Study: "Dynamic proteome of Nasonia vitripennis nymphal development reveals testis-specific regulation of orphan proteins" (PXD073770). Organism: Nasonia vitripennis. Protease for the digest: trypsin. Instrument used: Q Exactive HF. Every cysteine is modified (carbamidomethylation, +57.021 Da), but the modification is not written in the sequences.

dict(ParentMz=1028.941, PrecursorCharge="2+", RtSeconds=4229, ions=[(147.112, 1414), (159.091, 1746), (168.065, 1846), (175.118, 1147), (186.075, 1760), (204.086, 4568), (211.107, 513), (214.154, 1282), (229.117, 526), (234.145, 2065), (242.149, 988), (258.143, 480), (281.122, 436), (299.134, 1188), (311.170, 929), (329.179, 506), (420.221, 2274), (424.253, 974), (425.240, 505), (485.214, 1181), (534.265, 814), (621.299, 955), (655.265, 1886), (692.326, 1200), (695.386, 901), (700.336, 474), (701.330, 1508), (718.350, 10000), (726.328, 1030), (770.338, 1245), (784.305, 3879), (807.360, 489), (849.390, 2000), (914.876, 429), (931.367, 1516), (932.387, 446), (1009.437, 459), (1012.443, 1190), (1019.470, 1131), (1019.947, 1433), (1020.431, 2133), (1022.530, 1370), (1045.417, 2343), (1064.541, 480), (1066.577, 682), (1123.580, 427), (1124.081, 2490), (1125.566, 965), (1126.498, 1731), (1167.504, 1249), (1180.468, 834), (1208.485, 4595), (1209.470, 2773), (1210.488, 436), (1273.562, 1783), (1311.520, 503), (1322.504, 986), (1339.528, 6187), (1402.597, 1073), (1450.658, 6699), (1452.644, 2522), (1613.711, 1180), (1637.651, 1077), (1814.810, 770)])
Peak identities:
- 147.11: y1
- 159.09: imm W
- 211.11: b2-18
- 229.12: b2
- 234.15: y2
- 281.12: internal PSN-18
- 299.13: internal PSN
- 420.22: y3
- 485.21: internal PSNW
- 534.27: y4
- 621.30: y5
- 655.27: b6
- 700.34: y6-18
- 701.33: y6-17
- 718.35: y6
- 770.34: y12^2+
- 784.31: b7
- 849.39: y7
- 914.88: y15^2+
- 931.37: b8
- 1012.44: y8
- 1019.95: prec-18^2+
- 1020.43: prec-17^2+
- 1045.42: b9
- 1126.50: y9
- 1208.49: b10
- 1273.56: y10
- 1311.52: a11
- 1322.50: b11-17
- 1339.53: b11
- 1402.60: y11
- 1637.65: b14
Proposed peptide: (ac)-SVSSDHEFNYMPSNWSK, probability 99%
PTMs: acetylation on the N-terminus
Calculated mass: 2055.8633 Da
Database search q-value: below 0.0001
Precursor neutral mass: 2055.867 Da